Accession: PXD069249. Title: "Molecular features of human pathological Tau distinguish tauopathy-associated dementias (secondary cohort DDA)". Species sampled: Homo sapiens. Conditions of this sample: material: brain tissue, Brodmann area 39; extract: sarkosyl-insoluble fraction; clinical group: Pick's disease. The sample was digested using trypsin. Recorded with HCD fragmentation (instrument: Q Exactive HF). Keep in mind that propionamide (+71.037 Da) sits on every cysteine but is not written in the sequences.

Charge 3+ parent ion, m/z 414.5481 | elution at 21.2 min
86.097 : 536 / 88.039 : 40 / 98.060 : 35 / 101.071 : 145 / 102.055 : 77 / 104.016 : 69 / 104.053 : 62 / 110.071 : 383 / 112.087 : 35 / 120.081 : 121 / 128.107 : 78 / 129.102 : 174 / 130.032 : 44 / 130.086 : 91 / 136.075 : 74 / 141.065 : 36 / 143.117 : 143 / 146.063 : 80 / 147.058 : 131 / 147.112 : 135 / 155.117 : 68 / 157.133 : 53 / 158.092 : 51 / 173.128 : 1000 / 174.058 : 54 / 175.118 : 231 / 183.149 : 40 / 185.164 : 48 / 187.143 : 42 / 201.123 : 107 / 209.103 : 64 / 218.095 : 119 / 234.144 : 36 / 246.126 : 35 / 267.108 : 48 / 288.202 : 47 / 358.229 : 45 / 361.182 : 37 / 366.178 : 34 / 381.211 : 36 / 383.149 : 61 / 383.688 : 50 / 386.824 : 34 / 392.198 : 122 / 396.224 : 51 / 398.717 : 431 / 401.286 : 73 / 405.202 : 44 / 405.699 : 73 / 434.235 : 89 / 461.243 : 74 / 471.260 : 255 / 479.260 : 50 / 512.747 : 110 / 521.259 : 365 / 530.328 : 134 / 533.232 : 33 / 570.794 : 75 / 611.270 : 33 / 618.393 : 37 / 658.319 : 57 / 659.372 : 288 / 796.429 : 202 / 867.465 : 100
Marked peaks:
y1 +R	175.118
y2 +L	288.202
y3 +L	401.286
y4 +E	530.328
y5 +E	659.372
y6 +H	796.429
y6++	398.717
y7 +A	867.465
y7++	434.235
y8++ +C	521.259
y9++ +V	570.794
b2 +TV	201.123
y1-NH3	158.092
y8-NH3++	512.747
a2	173.128
AH internal	209.103
HE internal	267.108
CAH internal	383.149
immonium L/I	86.097
immonium E	102.055
immonium H	110.071
immonium R-NH3	112.087
Possible identities:
* TVCAHEELLR 99%
Modified residues: only the fixed ones
Share of listed intensity explained: 60%
Backbone bonds with an ion: 9 of 9
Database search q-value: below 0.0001
Protein: Microfibrillar-associated protein 2 (MFAP2, P55001)
Species: Homo sapiens
Further peaks fit a co-eluting peptide: HIDLVEGDEGR, 3+, precursor 413.87. Ions: y3 361.182, b3 366.178, b4 479.260, y5 533.232